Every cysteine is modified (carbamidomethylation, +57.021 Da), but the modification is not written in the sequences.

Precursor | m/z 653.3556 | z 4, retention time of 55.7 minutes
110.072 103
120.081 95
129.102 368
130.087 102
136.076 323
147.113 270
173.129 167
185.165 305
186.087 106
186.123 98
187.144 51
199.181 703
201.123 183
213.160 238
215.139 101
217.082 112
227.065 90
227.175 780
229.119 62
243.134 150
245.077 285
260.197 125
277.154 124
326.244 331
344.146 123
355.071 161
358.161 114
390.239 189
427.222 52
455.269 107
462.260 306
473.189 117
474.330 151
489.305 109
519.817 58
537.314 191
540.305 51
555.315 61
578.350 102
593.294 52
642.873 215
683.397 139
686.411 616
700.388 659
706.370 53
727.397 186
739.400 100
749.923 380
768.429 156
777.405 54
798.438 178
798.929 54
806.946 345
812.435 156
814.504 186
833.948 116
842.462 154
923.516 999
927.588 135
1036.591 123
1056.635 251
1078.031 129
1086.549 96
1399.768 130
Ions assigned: 147.11 = y_1 +K | 260.20 = y_2 +I | 187.14 = y_3++ +L | 474.33 = y_4 +T | 686.41 = y_6 +PD | 814.50 = y_7 +K | 927.59 = y_8 +L | 1056.64 = y_9 +E | 578.35 = y_10++ +V | 642.87 = y_11++ +E | 1399.77 = y_12 +D | 700.39 = y_12++ | 749.92 = y_13++ +V | 806.95 = y_14++ +N | 842.46 = y_15++ +A | 227.18 = b_2 +LL | 326.24 = b_3 +V | 683.40 = b_6 +LED | 812.44 = b_7 +E | 129.10 = y_1-H2O | 130.09 = y_1-NH3 | 519.82 = y_9-H2O++ | 798.44 = y_14-NH3++ | 833.95 = y_15-NH3++ | 199.18 = a_2 | 185.17 = int(LV-CO) | 186.09 = int(NA) | 201.12 = int(EV-CO) | 213.16 = int(LV) | 215.14 = int(TL) | 217.08 = int(DT) | 227.07 = int(ED-H2O) | 229.12 = int(EV) | 243.13 = int(LE) | 245.08 = int(ED) | 344.15 = int(VDE) | 358.16 = int(LED) | 427.22 = int(PDTL) | 473.19 = int(DEVE) | 540.31 = int(PDTLI)
Best hit: LLVLEDENANVDEVELKPDTLIK with an M+1 precursor
Confidence in the match: 90%
Other candidates: n/a
Modified residues: none; Formula: C115H193N27O41; Monoisotopic mass: 2608.3847 Da; Bond coverage: 18 of 22; From protein: Cullin-1 (CUL1, Q13616); Position in protein: 648-670; Species: Homo sapiens

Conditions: The biological material was derived from Homo sapiens. Cleaved with trypsin. MS/MS fragmentation: HCD.